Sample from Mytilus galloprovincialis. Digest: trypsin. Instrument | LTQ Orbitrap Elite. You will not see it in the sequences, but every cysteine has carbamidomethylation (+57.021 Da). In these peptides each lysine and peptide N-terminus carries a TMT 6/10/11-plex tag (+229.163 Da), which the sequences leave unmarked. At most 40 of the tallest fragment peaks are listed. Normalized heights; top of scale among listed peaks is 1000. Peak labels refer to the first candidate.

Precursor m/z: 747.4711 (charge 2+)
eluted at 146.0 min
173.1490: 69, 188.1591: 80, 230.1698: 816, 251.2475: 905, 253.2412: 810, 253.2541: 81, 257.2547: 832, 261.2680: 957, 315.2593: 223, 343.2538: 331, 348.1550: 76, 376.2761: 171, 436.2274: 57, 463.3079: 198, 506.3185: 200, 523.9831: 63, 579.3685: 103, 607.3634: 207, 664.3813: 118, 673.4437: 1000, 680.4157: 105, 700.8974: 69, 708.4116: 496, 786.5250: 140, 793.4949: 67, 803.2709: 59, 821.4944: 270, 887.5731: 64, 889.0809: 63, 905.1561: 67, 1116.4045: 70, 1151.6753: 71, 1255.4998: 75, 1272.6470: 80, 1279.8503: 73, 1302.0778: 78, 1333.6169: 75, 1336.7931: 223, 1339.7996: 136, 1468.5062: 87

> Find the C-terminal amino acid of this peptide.
K, lysine.

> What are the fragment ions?
y1 376.2761
y2 463.3079
y4 673.4437
y5 786.5250
y6 887.5731
y8 1151.6753
b1 343.2538
b2 506.3185
b3 607.3634
b4 708.4116
b5 821.4944
a1 315.2593
a3 579.3685
a4 680.4157
a5 793.4949
whole tag 230.1698

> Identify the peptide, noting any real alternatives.
LYTTLPLSK (confident, 99%)

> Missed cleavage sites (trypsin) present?
No missed cleavages.